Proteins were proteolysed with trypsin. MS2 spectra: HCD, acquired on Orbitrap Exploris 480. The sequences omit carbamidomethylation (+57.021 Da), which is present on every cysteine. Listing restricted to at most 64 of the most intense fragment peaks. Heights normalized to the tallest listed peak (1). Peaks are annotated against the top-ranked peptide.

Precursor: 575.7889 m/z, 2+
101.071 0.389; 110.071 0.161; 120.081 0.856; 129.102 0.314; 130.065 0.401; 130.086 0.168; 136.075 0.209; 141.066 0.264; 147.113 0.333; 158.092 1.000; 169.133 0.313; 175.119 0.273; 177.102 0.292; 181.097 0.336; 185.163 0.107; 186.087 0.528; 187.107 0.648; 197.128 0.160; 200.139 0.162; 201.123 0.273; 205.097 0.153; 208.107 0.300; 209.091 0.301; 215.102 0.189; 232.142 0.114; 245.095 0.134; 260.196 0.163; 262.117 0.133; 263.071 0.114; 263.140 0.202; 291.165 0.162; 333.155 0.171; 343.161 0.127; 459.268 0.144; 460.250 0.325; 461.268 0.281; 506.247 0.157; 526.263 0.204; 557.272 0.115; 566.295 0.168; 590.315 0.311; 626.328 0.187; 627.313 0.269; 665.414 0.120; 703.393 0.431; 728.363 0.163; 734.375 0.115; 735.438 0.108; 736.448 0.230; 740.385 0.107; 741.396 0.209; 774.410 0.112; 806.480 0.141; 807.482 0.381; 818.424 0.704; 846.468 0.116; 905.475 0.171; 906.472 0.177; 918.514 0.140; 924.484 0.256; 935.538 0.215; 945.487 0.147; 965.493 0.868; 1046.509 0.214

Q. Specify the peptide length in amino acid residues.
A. 11 residues.

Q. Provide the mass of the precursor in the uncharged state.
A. The neutral mass is 1149.563 Da, from (m/z − 1.00728) × 2.

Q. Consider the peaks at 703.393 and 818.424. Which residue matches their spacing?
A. Observed 115.031, residue mass 115.027, matched to aspartate (D).

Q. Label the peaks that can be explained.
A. y1 +K (147.113), y3 +GS (291.165), y5 +GL (461.268), y6 +E (590.315), y7 +I (703.393), y8 +D (818.424), y9 +F (965.493), b2 +NA (186.087), b3 +F (333.155), y1-H2O (129.102), y1-NH3 (130.086), a2 (158.092), Imm-F (120.081)

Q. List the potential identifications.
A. NAFDIEGLGSK (0.99)

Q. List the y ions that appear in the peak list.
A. y1, y3, y5, y6, y7, y8 and y9.

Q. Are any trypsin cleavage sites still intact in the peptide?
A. There are none.

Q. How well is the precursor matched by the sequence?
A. The theoretical m/z is 575.7906, which gives an error of -2.9 ppm.

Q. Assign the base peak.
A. The ion a2 accounts for m/z 158.092: the first 2 residues (NA), charge 1+, minus CO.